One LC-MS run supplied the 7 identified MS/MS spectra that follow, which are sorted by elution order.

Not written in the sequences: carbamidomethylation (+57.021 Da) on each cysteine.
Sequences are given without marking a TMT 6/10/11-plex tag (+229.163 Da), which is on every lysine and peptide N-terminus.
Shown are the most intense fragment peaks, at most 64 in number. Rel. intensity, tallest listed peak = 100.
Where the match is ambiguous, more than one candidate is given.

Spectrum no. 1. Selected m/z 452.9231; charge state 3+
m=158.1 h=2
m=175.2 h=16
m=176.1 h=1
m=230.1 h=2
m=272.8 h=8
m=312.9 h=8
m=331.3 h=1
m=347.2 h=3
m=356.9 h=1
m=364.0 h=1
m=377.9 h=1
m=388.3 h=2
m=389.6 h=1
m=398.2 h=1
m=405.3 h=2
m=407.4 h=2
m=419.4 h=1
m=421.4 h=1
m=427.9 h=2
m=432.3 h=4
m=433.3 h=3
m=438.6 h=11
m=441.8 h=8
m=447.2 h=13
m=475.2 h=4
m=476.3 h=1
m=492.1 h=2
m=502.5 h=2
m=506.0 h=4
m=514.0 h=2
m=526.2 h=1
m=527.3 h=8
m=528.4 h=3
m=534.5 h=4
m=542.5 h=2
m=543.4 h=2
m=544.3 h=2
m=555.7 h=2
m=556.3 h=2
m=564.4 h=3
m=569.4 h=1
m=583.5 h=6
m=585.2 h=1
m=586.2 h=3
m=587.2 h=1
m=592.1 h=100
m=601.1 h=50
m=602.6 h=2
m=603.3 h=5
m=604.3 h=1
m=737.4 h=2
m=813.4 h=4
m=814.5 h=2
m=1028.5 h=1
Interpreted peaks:
m/z 592.1: b9^2+
m/z 175.2: y1
m/z 447.2: prec-H2O^3+
m/z 272.8: b3^2+
m/z 527.3: b3-NH3
m/z 441.8: b6^2+
m/z 603.3: y5
m/z 534.5: b8^2+
m/z 506.0: b7^2+
m/z 813.4: y7
m/z 475.2: y4
m/z 586.2: y5-NH3
m/z 528.4: b3-NH3 isotope
m/z 347.2: y3
m/z 514.0: y9^2+
m/z 407.4: y7^2+
m/z 814.5: y7 isotope
m/z 604.3: y5 isotope
m/z 476.3: y4 isotope
m/z 587.2: y5-NH3 isotope
First choice: TGRPLQQGDR [0.99]
Bonds covered: 7 of 9 | Source protein: Uncharacterized protein (PAPYR_1132, A0ABQ8UY32) | Taxon: Paratrimastix pyriformis

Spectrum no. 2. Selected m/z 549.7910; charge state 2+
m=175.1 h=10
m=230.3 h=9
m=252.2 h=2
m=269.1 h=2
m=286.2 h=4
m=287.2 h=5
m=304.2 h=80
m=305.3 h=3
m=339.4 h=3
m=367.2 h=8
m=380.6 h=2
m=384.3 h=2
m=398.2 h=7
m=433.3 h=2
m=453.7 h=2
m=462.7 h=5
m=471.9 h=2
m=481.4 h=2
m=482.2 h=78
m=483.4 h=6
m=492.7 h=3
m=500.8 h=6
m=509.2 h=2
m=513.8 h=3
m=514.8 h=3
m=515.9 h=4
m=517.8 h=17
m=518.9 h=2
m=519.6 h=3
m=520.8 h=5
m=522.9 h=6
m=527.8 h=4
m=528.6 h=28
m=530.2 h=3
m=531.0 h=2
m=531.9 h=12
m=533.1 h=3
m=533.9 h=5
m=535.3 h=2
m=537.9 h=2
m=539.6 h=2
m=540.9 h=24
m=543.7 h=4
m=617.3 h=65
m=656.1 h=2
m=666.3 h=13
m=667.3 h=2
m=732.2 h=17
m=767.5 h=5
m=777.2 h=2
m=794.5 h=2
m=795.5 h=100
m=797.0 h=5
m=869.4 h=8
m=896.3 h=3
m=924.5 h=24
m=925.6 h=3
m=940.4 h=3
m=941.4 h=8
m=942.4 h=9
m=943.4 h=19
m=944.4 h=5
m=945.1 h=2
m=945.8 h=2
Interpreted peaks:
m/z 795.5: b5
m/z 304.2: y2
m/z 482.2: b2
m/z 617.3: y5
m/z 540.9: prec-H2O^2+
m/z 924.5: b6
m/z 732.2: y6
m/z 666.3: b4
m/z 175.1: y1
m/z 367.2: b1
m/z 483.4: b2 isotope
m/z 287.2: y2-NH3
m/z 286.2: y2-H2O
m/z 925.6: b6 isotope
m/z 667.3: b4 isotope
m/z 433.3: y3
m/z 535.3: b3-H2O
First choice: HDALEER [0.95]
Bonds covered: 5 of 6 | Source protein: Coiled-coil domain-containing protein (DUF2037) (PAPYR_3287, A0ABQ8UQC3) | Taxon: Paratrimastix pyriformis

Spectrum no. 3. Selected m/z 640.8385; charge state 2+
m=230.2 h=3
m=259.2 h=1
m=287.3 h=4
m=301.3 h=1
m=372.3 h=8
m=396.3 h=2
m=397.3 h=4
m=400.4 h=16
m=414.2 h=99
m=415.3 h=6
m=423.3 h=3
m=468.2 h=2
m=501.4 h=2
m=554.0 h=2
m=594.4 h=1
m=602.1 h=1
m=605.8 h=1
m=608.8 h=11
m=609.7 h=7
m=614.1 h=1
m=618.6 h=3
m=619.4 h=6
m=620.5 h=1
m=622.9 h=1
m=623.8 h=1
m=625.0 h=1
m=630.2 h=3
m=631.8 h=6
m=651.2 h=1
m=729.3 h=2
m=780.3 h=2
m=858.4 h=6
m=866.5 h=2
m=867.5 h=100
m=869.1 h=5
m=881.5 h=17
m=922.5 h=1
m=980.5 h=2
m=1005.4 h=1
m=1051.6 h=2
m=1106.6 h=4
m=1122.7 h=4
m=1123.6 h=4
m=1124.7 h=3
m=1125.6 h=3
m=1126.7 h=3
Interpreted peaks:
m/z 372.3: b2
m/z 631.8: prec-H2O^2+
m/z 858.4: b6
m/z 1106.6: b8
m/z 423.3: y3
m/z 630.2: b4
m/z 729.3: b5
First choice: AAEEVEFTR [0.90]
Bonds covered: 5 of 8 | Source protein: Uncharacterized protein (PAPYR_6897, A0ABQ8UGV2) | Taxon: Paratrimastix pyriformis

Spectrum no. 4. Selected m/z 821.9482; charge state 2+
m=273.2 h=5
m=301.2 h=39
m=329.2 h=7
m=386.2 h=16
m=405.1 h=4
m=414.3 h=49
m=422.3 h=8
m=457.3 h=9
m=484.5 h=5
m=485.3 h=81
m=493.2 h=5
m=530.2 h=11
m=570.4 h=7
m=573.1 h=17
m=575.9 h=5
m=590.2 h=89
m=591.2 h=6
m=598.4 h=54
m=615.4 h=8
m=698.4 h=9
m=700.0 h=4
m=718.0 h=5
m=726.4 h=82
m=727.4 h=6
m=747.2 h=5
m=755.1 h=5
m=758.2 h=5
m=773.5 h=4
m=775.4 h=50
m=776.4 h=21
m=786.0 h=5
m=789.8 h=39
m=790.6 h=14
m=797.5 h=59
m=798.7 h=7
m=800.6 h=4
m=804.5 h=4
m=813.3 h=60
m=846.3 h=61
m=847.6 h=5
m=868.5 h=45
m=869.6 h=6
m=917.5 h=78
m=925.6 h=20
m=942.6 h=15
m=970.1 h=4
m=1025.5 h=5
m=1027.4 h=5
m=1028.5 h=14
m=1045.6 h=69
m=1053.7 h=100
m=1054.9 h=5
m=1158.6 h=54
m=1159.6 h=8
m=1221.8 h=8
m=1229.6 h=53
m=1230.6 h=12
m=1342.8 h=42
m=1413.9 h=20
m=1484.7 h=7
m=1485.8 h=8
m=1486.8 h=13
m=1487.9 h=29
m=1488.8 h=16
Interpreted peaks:
m/z 1053.7: b9
m/z 590.2: y5
m/z 726.4: b5
m/z 485.3: b3
m/z 917.5: y9
m/z 1045.6: y10
m/z 846.3: y8
m/z 813.3: prec-H2O^2+
m/z 797.5: b6
m/z 598.4: b4
m/z 1158.6: y11
m/z 1229.6: y12
m/z 775.4: y7
m/z 414.3: b2
m/z 868.5: b7
m/z 1342.8: y13
m/z 301.2: b1
m/z 776.4: y7 isotope
m/z 925.6: b8
m/z 386.2: a2
m/z 1028.5: y10-NH3
m/z 1230.6: y12 isotope
m/z 698.4: a5
m/z 457.3: a3
m/z 1159.6: y11 isotope
m/z 1221.8: b11
m/z 422.3: y3
m/z 615.4: y12^2+
m/z 570.4: a4
m/z 727.4: b5 isotope
m/z 869.6: b7 isotope
m/z 591.2: y5 isotope
m/z 493.2: y4
m/z 758.2: y7-NH3
m/z 273.2: a1
m/z 405.1: y3-NH3
First choice: ALALQAAGQPACSR [0.99]
Bonds covered: 11 of 13 | Source protein: E3 ubiquitin-protein ligase (PAPYR_5673, A0ABQ8UGX6) | Taxon: Paratrimastix pyriformis

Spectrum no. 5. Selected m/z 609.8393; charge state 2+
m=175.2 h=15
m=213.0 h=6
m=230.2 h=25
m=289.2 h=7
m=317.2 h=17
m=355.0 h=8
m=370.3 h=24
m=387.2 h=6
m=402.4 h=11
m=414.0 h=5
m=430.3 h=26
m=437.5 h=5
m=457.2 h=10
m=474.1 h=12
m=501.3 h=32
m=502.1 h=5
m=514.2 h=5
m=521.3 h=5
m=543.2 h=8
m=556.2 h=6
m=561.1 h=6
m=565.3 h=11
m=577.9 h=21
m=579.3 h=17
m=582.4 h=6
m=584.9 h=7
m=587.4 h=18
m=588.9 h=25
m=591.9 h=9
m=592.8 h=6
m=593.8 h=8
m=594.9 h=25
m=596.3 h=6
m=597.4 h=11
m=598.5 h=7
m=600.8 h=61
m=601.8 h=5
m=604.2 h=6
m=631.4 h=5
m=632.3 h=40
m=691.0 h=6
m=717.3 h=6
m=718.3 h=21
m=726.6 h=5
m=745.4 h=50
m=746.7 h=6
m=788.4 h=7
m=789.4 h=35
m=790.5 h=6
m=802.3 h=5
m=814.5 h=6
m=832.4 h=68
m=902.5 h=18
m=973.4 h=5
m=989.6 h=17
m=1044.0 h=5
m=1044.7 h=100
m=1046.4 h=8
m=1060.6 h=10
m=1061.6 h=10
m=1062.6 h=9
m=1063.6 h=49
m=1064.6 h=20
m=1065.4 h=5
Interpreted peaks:
m/z 1044.7: b8
m/z 832.4: b6
m/z 600.8: prec-H2O^2+
m/z 745.4: b5
m/z 632.3: b4
m/z 789.4: y7
m/z 501.3: b3
m/z 430.3: b2
m/z 718.3: y6
m/z 902.5: y8
m/z 587.4: y5
m/z 317.2: b1
m/z 175.2: y1
m/z 474.1: y4
m/z 402.4: a2
m/z 457.2: y4-NH3
m/z 289.2: a1
m/z 814.5: b6-H2O
m/z 387.2: y3
m/z 790.5: y7 isotope
m/z 502.1: b3 isotope
First choice: SIAMISPDR [0.99]
Bonds covered: 7 of 8 | Source protein: Dynein heavy chain, cytoplasmic (PAPYR_1884, A0ABQ8UVI2) | Taxon: Paratrimastix pyriformis

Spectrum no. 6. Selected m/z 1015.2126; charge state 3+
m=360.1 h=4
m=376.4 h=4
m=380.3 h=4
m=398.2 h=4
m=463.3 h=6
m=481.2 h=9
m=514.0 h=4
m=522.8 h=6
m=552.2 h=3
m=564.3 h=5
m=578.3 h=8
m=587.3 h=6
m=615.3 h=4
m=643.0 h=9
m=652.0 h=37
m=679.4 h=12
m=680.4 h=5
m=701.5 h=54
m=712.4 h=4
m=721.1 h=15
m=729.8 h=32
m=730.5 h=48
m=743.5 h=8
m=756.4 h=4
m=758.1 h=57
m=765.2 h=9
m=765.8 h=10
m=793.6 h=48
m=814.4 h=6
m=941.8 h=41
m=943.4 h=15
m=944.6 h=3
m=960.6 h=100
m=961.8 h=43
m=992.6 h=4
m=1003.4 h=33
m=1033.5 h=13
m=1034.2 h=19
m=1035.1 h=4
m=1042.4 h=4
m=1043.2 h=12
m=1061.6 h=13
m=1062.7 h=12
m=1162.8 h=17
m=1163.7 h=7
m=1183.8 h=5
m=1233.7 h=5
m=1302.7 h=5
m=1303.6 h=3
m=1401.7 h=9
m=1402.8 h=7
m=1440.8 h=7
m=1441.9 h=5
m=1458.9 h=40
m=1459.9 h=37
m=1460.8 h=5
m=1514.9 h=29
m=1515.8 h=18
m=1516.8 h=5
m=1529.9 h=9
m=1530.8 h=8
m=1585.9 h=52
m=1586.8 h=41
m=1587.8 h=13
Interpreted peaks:
m/z 960.6: y7
m/z 758.1: b12^2+
m/z 701.5: b11^2+
m/z 1585.9: b13
m/z 793.6: b13^2+
m/z 941.8: b16^2+
m/z 1586.8: b13 isotope
m/z 1458.9: y12
m/z 652.0: b10^2+
m/z 1459.9: y12 isotope
m/z 729.8: y12^2+
m/z 1514.9: b12
m/z 1515.8: b12 isotope
m/z 1162.8: y9
m/z 721.1: y12-H2O^2+
m/z 1061.6: y8
m/z 1033.5: b18-H2O^2+
m/z 679.4: y4
m/z 765.8: y13^2+
m/z 1529.9: y13
m/z 1401.7: b11
m/z 1530.8: y13 isotope
m/z 743.5: b5
m/z 1440.8: y12-H2O
m/z 1402.8: b11 isotope
m/z 1163.7: y9 isotope
m/z 814.4: b6
m/z 463.3: y2
m/z 1441.9: y12-H2O isotope
m/z 1233.7: y10
m/z 564.3: y3
m/z 1302.7: b10
m/z 680.4: y4 isotope
m/z 756.4: y13-H2O^2+
m/z 615.3: b4
m/z 398.2: b2-H2O
m/z 376.4: y1
m/z 1303.6: b10 isotope
First choice: SVAQQAETEEVIAPQATTPAIDTSK [0.99]
Bonds covered: 15 of 24 | Source protein: Centromere/microtubule-binding protein cbf5 (PAPYR_3224, A0ABQ8UN45) | Taxon: Paratrimastix pyriformis

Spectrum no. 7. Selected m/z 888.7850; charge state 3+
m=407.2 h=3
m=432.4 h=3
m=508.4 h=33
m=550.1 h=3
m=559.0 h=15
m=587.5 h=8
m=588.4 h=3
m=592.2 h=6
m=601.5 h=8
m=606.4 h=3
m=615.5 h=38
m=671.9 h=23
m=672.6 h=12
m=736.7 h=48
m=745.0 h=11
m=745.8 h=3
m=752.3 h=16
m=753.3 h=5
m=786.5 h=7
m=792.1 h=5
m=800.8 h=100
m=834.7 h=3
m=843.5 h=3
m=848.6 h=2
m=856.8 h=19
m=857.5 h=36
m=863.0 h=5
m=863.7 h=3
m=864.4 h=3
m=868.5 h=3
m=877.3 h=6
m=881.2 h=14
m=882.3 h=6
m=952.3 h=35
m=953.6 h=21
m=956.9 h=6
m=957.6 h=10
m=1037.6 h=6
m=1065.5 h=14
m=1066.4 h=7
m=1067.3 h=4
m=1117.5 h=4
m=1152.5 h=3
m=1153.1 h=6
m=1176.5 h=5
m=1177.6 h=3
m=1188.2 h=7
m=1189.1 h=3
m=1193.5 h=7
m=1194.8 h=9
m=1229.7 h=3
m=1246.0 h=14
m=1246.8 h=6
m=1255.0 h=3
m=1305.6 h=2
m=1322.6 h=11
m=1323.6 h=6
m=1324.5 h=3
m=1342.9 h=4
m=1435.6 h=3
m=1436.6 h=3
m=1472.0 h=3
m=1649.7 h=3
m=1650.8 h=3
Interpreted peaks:
m/z 800.8: b10^2+
m/z 736.7: b9^2+
m/z 615.5: b7^2+
m/z 952.3: y8
m/z 508.4: b5^2+
m/z 671.9: b8^2+
m/z 856.8: b11^2+
m/z 752.3: y6
m/z 559.0: b6^2+
m/z 1246.0: b18^2+
m/z 881.2: y7
m/z 1065.5: y9
m/z 1322.6: y11
m/z 587.5: b1
m/z 1193.5: y10
m/z 1066.4: y9 isotope
m/z 1188.2: b17^2+
m/z 882.3: y7 isotope
m/z 1323.6: y11 isotope
m/z 592.2: y5
m/z 1176.5: y10-NH3
m/z 753.3: y6 isotope
m/z 1342.9: b8
m/z 1229.7: b7
m/z 588.4: b1 isotope
m/z 1435.6: y12
m/z 1649.7: y14
m/z 1436.6: y12 isotope
m/z 1650.8: y14 isotope
m/z 1177.6: y10-NH3 isotope
First choice: KPESDTLLEQLAECCAADR [0.99]
Bonds covered: 13 of 18 | Source protein: ADP-ribosylation factor 4 (PAPYR_323, A0ABQ8V0A8) | Taxon: Paratrimastix pyriformis

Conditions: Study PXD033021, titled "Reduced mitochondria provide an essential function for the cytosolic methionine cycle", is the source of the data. The sample originates from Paratrimastix pyriformis. Experimental condition: material: cells; tmt channels: differential centrifugation subcellular fractions (LOPIT). The digest was prepared with trypsin. Peptides were fragmented with CID and the spectra were recorded on Orbitrap Fusion. Fragment tolerance: 0.5 m/z.